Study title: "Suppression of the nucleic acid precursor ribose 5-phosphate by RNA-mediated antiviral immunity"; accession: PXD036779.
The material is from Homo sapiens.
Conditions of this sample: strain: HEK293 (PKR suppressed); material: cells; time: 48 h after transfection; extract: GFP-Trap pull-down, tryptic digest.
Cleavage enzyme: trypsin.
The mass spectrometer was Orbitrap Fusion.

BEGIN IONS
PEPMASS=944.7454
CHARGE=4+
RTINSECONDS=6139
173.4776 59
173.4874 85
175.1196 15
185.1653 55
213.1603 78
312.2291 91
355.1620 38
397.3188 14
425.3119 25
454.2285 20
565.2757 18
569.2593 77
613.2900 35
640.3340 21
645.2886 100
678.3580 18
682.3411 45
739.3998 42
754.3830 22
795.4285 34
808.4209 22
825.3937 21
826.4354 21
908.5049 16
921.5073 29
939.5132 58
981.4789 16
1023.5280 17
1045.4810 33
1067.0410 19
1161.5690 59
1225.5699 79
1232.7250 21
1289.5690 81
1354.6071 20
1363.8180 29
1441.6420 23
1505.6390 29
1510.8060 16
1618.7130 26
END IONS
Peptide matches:
* IVVIPGKVEEVSLPEQVDIIISEPM[Oxidation]GYM[Oxidation]LFNER 90%
Formula: C170H275N39O53S2
Error: +1.6 ppm
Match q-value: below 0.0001
Order taken from the database: I1-V2, P5-L13, P14-I21, S22-E23, P24-M25, G26-Y27, F30-E32
Peak assignments: 175.1196 (y1) | 185.1653 (a2) | 213.1603 (b2) | 312.2291 (b3) | 355.1620 (internal-PEQ) | 397.3188 (a4) | 425.3119 (b4) | 454.2285 (internal-PEQV) | 565.2757 (y4) | 569.2593 (internal-PEQVD) | 613.2900 (y10-CH4SO 2+) | 640.3340 (internal-PGKVEE) | 645.2886 (y10 2+) | 678.3580 (y5) | 682.3411 (internal-PEQVDI) | 825.3937 (y6) | 981.4789 (y8-CH4SO) | 1045.4810 (y8) | 1225.5699 (y10-CH4SO) | 1232.7250 (b12-H2O) | 1289.5690 (y10) | 1354.6071 (y11-CH4SO) | 1363.8180 (b13) | 1441.6420 (y12-CH4SO) | 1505.6390 (y12)